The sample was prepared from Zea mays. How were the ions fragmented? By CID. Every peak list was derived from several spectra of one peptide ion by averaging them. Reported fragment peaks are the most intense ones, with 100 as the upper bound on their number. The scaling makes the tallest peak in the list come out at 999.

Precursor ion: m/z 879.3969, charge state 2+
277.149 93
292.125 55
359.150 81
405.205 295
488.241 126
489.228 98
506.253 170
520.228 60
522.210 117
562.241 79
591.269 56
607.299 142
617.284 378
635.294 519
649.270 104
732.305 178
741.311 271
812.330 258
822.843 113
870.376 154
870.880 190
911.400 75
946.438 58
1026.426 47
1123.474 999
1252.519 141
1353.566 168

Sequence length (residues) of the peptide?
Length: 14 residues.

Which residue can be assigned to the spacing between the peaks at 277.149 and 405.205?
Taking the difference yields 128.056, in agreement with glutamine (Q), residue mass 128.059.

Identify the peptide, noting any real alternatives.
{"IYQTEPDVYEDTER": "secure"}

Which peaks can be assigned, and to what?
1123.474 is y9, 635.294 is b5, 617.284 is b5-H2O, 405.205 is b3, 741.311 is y12++, 812.330 is y6, 870.880 is precursor-H2O++ 13C, 732.305 is y12-H2O++, 506.253 is b4, 1353.566 is b11, 870.376 is precursor-H2O++, 607.299 is a5, 1252.519 is y10, 488.241 is b4-H2O, 522.210 is YQTE internal, 822.843 is y13++, 649.270 is y5, 489.228 is b4-NH3, 277.149 is b2, 359.150 is QTE internal, 562.241 is y9++, 911.400 is y7, 520.228 is y4, 946.438 is b8, 292.125 is YQ internal, 1026.426 is y8

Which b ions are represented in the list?
b2, b3, b4, b5, b8 and b11.

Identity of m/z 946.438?
The peak at m/z 946.438 belongs to b8, i.e. the first 8 residues (IYQTEPDV), charge 1+.